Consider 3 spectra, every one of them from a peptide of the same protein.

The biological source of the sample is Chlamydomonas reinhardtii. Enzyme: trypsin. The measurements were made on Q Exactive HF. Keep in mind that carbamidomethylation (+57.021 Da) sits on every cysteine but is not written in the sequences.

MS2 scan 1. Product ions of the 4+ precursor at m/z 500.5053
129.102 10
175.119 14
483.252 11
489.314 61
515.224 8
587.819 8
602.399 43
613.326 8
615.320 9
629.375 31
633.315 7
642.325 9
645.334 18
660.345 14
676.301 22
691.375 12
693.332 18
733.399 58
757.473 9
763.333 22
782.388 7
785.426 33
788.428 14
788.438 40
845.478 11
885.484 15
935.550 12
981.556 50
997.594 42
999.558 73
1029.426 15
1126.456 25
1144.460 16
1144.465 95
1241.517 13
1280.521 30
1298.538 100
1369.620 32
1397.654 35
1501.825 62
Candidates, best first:
* EGRDFASHEDPGVLSVKR, probability 99%
Peak assignments:
* 1298.538 = b12
* 1144.465 = b10
* 489.314 = y4
* 602.399 = y5
* 1280.521 = b12-H2O
* 1126.456 = b10-H2O
* 676.301 = b6
* 763.333 = b7
* 1029.426 = b9
* 175.119 = y1
* 1241.517 = b11
* 515.224 = b9++

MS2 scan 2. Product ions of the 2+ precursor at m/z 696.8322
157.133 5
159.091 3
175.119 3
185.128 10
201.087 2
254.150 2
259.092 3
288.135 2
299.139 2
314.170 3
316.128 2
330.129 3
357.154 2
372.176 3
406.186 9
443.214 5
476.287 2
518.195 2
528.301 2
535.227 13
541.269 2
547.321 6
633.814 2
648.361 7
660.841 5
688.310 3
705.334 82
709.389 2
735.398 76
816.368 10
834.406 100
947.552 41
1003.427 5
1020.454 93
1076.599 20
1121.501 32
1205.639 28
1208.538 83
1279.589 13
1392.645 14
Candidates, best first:
* LASTWEGIEACR, probability 99%
Peak assignments:
* 1020.454 = y8
* 1208.538 = y10
* 705.334 = y6
* 1121.501 = y9
* 535.227 = y4
* 816.368 = y7-H2O
* 185.128 = b2
* 406.186 = y3
* 1003.427 = y8-NH3
* 157.133 = a2
* 175.119 = y1
* 314.170 = internal IEA
* 159.091 = immonium W
* 201.087 = internal EA
* 288.135 = internal TW
* 254.150 = b3-H2O
* 316.128 = internal WE

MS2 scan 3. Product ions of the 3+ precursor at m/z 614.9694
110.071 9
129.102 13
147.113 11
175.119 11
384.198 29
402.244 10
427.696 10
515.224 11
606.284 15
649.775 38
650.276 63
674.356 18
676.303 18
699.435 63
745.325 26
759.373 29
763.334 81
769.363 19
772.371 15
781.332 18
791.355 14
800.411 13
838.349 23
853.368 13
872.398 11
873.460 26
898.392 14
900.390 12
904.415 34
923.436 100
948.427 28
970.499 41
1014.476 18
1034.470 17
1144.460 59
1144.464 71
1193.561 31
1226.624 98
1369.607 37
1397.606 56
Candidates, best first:
* EGRDFASHEDPGVLSVK, probability 99%
Peak assignments:
* 763.334 = b7
* 1144.464 = b10
* 699.435 = y7
* 1397.606 = b13
* 649.775 = b12++
* 1369.607 = a13
* 745.325 = b7-H2O
* 676.303 = b6
* 129.102 = y1-H2O
* 900.390 = b8
* 147.113 = y1
* 515.224 = b9++
* 872.398 = a8
* 110.071 = immonium H

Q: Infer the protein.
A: Transaldolase (CHLRE_01g032650v5, A0A2K3E6V1).

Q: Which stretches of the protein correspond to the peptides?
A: LASTWEGIEACR (206-217), EGRDFASHEDPGVLSVK (263-279), EGRDFASHEDPGVLSVKR (263-280).

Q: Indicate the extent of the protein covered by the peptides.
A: Of the 399 residues in the protein, the peptides cover 30, or 8%.